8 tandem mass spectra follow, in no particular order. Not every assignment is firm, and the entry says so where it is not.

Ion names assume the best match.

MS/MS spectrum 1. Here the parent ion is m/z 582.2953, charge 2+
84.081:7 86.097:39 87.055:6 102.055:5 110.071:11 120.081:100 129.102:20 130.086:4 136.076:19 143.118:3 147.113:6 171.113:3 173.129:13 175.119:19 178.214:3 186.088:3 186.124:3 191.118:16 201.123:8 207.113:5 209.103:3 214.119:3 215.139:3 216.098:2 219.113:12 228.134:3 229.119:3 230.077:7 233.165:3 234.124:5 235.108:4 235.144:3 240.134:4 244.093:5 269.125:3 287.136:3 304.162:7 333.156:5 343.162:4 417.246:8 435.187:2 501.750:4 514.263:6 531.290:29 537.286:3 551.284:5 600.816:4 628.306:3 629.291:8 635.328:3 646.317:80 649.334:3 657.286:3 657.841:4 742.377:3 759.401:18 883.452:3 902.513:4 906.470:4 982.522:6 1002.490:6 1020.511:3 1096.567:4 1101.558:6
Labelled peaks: 120.081: F immonium; 646.317: y5; 86.097: L/I immonium; 531.290: y4; 175.119: y1; 759.401: y6; 629.291: y5-NH3; 417.246: y3; 304.162: y2; 230.077: int DN; 87.055: N immonium; 514.263: y4-NH3; 102.055: E immonium; 343.162: int LDN; 906.470: y7; 229.119: a2; 628.306: y5-H2O; 742.377: y6-NH3; 287.136: y2-NH3; 228.134: int NL
Leading candidate: (+42.01)-VN(+0.98)FLDNLER isolated at M+1
Estimated confidence: 0.65
Other possibilities: (+42.01)-VNFLDNLER isolated at M+2 0.20
The extra dalton could be deamidation or an isotope peak.

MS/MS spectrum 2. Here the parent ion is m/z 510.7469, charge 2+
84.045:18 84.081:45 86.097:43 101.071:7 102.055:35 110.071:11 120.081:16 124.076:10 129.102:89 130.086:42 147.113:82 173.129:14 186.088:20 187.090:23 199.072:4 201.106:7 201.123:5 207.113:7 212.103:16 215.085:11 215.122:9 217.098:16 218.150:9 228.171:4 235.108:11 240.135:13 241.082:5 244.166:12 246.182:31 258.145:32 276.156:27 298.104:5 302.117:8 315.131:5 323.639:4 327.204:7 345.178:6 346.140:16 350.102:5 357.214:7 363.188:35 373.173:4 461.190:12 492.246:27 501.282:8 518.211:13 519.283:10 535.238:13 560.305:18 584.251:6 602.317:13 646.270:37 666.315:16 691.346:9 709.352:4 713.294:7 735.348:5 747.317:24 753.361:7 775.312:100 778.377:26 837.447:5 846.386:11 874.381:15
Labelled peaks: 129.102: y1-H2O; 147.113: y1; 84.081: K-NH3 immonium; 130.086: y1-NH3; 102.055: E immonium; 258.145: b2; 276.156: y2; 84.045: E-H2O immonium; 874.381: b7; 240.135: b2-H2O; 846.386: a7; 373.173: b6++
Leading candidate: KEKN(+0.98)EN(+0.98)EK
Estimated confidence: 0.98
Other possibilities: none
Precursor error: +2.1 ppm | Cleavages seen: 3 of 7

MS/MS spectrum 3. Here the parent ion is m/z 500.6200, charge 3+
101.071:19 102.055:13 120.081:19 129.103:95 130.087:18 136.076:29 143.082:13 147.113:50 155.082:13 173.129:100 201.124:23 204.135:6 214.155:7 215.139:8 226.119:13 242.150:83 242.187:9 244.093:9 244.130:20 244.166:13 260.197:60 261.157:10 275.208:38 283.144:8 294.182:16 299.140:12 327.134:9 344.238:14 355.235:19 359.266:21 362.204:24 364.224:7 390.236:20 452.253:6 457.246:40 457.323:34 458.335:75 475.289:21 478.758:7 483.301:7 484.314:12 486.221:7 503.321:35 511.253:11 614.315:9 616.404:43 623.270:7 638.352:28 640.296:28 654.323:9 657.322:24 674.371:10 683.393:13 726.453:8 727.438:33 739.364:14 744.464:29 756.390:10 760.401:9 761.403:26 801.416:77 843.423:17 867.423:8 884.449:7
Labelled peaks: 129.103: y1-H2O; 147.113: y1; 616.404: y5; 275.208: y2; 503.321: y4; 727.438: y6-NH3; 744.464: y6; 390.236: y3; 355.235: int QII; 101.071: Q immonium; 130.087: y1-NH3; 102.055: E immonium; 726.453: y6-H2O; 364.224: y6-NH3++
Leading candidate: (+42.01)-KIEN(+0.98)EVQIIDKK
Estimated confidence: 0.90
Other possibilities: none
Precursor error: +9.3 ppm | Cleavages seen: 6 of 11

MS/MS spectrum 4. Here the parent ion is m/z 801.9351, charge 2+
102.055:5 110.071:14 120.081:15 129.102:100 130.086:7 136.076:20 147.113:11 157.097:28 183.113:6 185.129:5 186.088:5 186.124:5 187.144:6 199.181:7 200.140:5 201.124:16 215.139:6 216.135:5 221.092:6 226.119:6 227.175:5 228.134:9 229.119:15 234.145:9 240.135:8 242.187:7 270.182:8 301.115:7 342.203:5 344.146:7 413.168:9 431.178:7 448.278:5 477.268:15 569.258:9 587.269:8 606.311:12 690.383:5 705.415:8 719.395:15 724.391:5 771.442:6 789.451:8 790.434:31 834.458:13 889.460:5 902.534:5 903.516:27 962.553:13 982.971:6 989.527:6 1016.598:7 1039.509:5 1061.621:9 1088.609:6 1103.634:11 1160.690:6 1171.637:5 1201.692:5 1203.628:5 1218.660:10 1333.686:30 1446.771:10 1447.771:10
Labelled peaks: 129.102: y1-H2O; 790.434: y7; 1333.686: y12; 903.516: y8; 477.268: y4; 719.395: y6; 606.311: y5; 1103.634: y10; 147.113: y1; 1447.771: y13 isotope; 1218.660: y11; 1446.771: y13; 344.146: int IDD; 1016.598: y9; 130.086: y1-NH3; 431.178: int IDDS; 102.055: E immonium
Leading candidate: (+42.01)-IIDDSLIALESKDK isolated at M+1
Estimated confidence: 0.99
Other possibilities: none
Cleavages seen: 11 of 13

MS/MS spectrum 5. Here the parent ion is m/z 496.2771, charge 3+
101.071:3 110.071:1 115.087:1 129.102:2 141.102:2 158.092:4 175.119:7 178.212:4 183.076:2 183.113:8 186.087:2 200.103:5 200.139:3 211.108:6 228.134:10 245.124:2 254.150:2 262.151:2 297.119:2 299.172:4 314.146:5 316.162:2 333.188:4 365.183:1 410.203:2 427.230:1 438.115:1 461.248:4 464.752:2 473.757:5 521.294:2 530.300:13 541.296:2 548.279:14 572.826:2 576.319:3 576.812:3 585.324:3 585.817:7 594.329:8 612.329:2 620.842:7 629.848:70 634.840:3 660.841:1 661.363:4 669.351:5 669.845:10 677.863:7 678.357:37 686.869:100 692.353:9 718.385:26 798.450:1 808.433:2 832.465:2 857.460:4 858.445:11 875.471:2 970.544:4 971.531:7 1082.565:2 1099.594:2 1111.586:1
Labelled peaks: 629.848: y11++; 678.357: b12++ isotope; 228.134: b2; 669.845: b12-NH3++ isotope; 594.329: y10++; 585.817: y10-NH3++; 677.863: b12++; 620.842: y11-H2O++; 211.108: b2-NH3; 669.351: b12-NH3++; 299.172: b3; 585.324: y10-H2O++; 200.139: a2; 521.294: y9-NH3++; 541.296: b5; 410.203: b4-H2O; 464.752: y8-NH3++
Leading candidate: NIAELEIESLNKL isolated at M+1
Estimated confidence: 0.90
Other possibilities: none
Cleavages seen: 4 of 12

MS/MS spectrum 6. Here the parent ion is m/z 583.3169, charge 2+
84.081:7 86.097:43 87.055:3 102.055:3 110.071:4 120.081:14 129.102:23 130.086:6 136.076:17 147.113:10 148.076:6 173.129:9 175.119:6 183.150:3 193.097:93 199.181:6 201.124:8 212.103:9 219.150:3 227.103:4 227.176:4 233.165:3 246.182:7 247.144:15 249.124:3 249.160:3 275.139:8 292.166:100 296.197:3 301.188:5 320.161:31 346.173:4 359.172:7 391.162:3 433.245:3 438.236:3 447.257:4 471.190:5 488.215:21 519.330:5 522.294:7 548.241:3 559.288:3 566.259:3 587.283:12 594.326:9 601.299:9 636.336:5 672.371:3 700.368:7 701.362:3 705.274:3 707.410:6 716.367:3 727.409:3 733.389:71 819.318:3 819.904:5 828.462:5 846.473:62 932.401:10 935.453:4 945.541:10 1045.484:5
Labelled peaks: nothing assigned
Leading candidate: not identified

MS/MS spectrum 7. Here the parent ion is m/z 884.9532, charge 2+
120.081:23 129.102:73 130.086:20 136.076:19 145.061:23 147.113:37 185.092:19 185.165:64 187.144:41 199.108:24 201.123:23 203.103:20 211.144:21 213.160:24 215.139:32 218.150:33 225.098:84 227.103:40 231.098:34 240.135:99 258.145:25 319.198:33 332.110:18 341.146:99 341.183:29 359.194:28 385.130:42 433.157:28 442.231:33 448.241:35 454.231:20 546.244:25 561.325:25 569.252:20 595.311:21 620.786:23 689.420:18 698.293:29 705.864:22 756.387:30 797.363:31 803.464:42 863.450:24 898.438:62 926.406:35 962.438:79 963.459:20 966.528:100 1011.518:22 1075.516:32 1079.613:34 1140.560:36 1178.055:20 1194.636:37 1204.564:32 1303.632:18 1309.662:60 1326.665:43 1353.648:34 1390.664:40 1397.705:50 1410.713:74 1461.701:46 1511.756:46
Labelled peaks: 966.528: y8; 1410.713: y12; 129.102: y1-H2O; 1309.662: y11; 1511.756: y13; 803.464: y7; 147.113: y1; 1194.636: y10; 448.241: y4; 1079.613: y9; 218.150: y2; 319.198: y3; 756.387: y13++; 433.157: int TTDD; 561.325: y5; 201.123: y2-NH3; 705.864: y12++; 130.086: y1-NH3; 136.076: Y immonium; 332.110: int TDD; 689.420: y6
Leading candidate: (+42.01)-TLTTDDIYNKIETAK isolated at M+1
Estimated confidence: 0.99
Other possibilities: none
Cleavages seen: 13 of 14

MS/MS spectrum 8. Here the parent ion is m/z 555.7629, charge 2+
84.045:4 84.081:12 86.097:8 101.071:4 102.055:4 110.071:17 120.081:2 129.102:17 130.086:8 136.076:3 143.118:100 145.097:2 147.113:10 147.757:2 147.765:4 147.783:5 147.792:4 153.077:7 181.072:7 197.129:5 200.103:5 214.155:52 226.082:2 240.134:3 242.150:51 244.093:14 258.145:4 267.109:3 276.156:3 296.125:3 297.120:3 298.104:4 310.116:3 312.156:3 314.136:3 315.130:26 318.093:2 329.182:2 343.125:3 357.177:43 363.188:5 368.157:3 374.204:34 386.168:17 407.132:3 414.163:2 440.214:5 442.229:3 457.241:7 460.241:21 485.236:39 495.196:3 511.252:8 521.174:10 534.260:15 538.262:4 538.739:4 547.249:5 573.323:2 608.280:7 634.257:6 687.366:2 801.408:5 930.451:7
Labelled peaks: nothing assigned
Leading candidate: no peptide assigned

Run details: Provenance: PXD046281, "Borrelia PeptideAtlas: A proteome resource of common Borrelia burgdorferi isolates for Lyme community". Organism of origin: Borreliella burgdorferi. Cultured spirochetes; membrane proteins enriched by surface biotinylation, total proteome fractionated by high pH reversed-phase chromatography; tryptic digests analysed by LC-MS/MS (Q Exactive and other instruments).